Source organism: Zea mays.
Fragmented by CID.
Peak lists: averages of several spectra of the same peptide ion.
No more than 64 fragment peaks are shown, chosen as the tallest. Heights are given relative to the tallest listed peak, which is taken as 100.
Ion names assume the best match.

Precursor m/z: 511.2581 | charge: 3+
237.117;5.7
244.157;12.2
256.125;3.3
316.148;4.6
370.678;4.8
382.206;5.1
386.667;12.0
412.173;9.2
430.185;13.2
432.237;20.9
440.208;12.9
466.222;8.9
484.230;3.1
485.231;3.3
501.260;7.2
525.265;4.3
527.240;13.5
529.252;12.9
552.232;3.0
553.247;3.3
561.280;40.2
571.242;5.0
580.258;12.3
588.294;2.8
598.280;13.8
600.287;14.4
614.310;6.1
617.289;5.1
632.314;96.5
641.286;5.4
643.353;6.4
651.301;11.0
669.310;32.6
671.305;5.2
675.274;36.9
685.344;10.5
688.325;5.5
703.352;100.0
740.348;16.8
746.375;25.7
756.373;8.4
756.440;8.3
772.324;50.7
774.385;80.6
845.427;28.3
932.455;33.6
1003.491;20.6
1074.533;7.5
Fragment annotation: y2 244.157, int VDT 316.148, y4 432.237, b5-18 440.208, a6 501.260, b6 529.252, y5 561.280, y13^2 588.294, b7 600.287, y6-18 614.310, y6 632.314, b8-18 669.310, y7-18 685.344, y7 703.352, b9-18 740.348, y8-18 756.373, y8 774.385, y9 845.427, y10 932.455, y11 1003.491, y12 1074.533
Match: AAVDTAASAAAAETSPK
Reliability: very high
PTMs: none
Elemental formula: C63H106N18O26
Calculated monoisotopic mass: 1530.7526 Da
Intensity explained: 67%
Order not fixed by the main ion series: A1-D4, T14-S15, P16-K17